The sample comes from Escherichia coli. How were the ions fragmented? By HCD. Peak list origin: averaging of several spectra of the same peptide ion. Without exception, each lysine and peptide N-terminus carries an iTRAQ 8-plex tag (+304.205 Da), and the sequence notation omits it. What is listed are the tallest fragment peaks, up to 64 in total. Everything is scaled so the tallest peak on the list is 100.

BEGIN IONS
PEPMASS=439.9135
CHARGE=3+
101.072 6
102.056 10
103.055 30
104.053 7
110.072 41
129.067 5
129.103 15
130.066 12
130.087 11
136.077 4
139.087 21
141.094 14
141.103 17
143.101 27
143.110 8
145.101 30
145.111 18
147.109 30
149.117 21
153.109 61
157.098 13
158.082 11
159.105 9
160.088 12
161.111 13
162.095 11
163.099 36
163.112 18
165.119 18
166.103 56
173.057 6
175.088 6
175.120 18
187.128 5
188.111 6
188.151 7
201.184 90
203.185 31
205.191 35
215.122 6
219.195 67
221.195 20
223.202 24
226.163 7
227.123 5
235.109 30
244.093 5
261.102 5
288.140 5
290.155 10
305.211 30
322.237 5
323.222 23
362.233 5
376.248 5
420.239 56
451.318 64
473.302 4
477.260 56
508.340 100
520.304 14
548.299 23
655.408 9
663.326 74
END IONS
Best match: N[Deamidated]GADFGK (confident, 99%)
Elemental formula: C44[13C]14H92N14[15N]2O18
Share of listed intensity explained: 30%
Bond coverage: 6 of 6
Ions assigned:
- y1++, 226.163
- int. GAD, 244.093
- whole tag, 305.211
- b1, 420.239
- y1, 451.318
- b2, 477.260
- y2, 508.340
- a3, 520.304
- b3, 548.299
- y3, 655.408
- b4, 663.326